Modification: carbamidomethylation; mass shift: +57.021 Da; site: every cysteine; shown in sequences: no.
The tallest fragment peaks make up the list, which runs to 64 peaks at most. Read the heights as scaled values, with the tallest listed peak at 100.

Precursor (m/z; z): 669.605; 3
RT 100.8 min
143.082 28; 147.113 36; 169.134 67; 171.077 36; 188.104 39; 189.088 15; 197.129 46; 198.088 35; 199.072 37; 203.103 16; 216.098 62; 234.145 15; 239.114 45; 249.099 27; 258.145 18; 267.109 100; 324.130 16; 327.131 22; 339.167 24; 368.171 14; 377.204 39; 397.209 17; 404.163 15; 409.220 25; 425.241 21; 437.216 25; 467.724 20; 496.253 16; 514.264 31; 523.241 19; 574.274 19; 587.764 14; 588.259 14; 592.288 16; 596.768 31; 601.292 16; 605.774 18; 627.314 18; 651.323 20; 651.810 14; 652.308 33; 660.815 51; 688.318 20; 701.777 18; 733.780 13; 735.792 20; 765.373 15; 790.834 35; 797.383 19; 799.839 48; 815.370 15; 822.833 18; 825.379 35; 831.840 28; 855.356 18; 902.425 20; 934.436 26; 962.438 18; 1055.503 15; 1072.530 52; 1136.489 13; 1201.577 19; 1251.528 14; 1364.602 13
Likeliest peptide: NTEPVLDSDGSYFM[Oxidation]YSK with a calcium ion in place of two protons (+37.947 Da) (unlocalised)
Match confidence: low
Fragment ions: {"y1 +K": 147.113, "y2 +S": 234.145, "y3 +Y": 397.209, "y12^2": 733.780, "y14^2 +PV": 831.840, "b2 +NT": 216.098, "y5-CH4SO": 627.314, "y8-CH4SO": 934.436, "y12-CH4SO^2": 701.777, "y14-CH4SO^2": 799.839, "y14-H2O^2": 822.833, "b2-H2O": 198.088, "b2-NH3": 199.072, "b3-H2O": 327.131, "a2": 188.104, "int(PVLD)": 425.241}

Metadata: Digestion enzyme: trypsin. MS instrument: Q Exactive HF | fragmentation: HCD.